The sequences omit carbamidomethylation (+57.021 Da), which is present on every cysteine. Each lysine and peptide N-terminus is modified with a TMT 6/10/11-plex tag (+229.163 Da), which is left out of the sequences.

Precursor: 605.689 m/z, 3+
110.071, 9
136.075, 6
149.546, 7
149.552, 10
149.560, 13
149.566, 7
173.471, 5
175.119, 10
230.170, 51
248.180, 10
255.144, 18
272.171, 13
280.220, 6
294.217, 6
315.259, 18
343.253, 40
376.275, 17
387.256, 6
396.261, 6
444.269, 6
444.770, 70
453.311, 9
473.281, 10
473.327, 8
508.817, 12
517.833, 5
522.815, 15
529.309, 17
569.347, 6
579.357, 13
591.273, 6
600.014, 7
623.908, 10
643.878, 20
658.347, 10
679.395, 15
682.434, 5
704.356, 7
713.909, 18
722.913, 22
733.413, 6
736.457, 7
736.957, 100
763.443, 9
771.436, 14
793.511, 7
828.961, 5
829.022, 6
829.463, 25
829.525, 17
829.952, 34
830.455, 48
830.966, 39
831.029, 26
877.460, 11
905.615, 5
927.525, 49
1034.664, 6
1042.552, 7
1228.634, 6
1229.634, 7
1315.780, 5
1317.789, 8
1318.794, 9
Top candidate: KWN[Deamidated]GVLEASVPR, near certain
Modified residues: deamidation on N3 | Monoisotopic mass: 1814.0456 Da | Share of listed intensity explained: 41% | Bonds covered: 11 of 11 | Taxon: Chaetomium thermophilum | Order not shown by the fragments: none
Identified fragments: y1 (175.119), y2 (272.171), y5 (529.309), y6 (658.347), y7 (771.436), y9 (927.525), y10 (1042.552), y11 (1228.634), b1²⁺ (294.217), b2²⁺ (387.256), b3²⁺ (444.770), b4²⁺ (473.281), b5²⁺ (522.815), b6²⁺ (579.357), b7²⁺ (643.878), b8²⁺ (679.395), b9²⁺ (722.913), y2-NH3 (255.144), b9-H2O²⁺ (713.909), b10-H2O²⁺ (763.443), p-NH3³⁺ (600.014), cleaved tag (230.170), y11 isotope (1229.634)

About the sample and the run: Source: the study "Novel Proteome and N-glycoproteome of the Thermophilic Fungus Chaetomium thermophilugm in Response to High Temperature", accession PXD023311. The sample material stems from Thermochaetoides thermophila. Sample details: strain: CGMCC 3.17990; material: mycelium; medium: CCM medium; time: 3 days growth; temperature: 30, 50 and 55 °C mixed in one TMT set; fraction: 13. Digestion of the proteins employed trypsin. Fragmentation by HCD; spectra measured on Q Exactive Plus.